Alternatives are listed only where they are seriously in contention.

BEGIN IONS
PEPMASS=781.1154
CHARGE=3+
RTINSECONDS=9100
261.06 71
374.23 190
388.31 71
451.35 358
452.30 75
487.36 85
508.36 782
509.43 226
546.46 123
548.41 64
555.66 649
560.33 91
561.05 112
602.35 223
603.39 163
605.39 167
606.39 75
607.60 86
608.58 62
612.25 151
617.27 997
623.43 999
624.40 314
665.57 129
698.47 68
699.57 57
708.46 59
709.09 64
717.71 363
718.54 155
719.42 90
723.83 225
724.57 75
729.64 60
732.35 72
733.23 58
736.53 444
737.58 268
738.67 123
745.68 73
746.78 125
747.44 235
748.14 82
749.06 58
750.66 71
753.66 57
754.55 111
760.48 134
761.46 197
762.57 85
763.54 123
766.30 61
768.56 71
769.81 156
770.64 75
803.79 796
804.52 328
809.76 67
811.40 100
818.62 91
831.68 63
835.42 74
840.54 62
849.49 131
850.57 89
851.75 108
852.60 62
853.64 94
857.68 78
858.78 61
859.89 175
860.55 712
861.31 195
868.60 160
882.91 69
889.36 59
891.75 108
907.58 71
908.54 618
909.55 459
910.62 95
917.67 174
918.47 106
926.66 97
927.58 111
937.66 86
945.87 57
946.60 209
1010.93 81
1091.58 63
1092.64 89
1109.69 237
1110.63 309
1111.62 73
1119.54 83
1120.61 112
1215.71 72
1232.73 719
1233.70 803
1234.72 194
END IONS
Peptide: [TMTpro]-LDLDFPNLPYLLDGK[TMTpro]
Estimated probability: 99%
Other contenders: none found
Elemental formula: C98[13C]14H175N19[15N]4O30
Theoretical neutral mass: 2340.3226 Da
Mass error: +0.7 ppm
Share of listed intensity explained: 53%
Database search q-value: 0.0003
Protein's organism: Homo sapiens
Precursor neutral mass: 2340.324 Da
Order taken from the database: L1-D4, P6-N7
Peak annotations: 623.43 [y3], 617.27 [b8++], 803.79 [b11++], 508.36 [y2], 1232.73 [b8], 555.66 [y7++], 908.54 [b5], 909.55 [b5 iso1], 736.53 [y4], 717.71 [y10++], 451.35 [y1], 624.40 [y3 iso1], 737.58 [y4 iso1], 1109.69 [y7], 509.43 [y2 iso1], 761.46 [b4], 917.67 [b13++], 605.39 [y3-H2O], 612.25 [y8++], 849.49 [y5], 665.57 [b9++], 546.46 [y7-H2O++], 560.33 [b7++], 850.57 [y5 iso1], 1092.64 [y7-NH3], 762.57 [b4 iso1], 1119.54 [b7], 452.30 [y1 iso1], 1215.71 [b8-NH3], 708.46 [y10-H2O++]

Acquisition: Taxonomy: Homo sapiens. Experimental condition: strain: HEK293T; material: cultured cells; extract: AHA-labelled newly synthesized proteins, streptavidin enrichment. Cleaved with trypsin. Instrument = Orbitrap Fusion Lumos; fragmentation = CID. Fragments were measured at unit resolution, so match them within 0.5 m/z.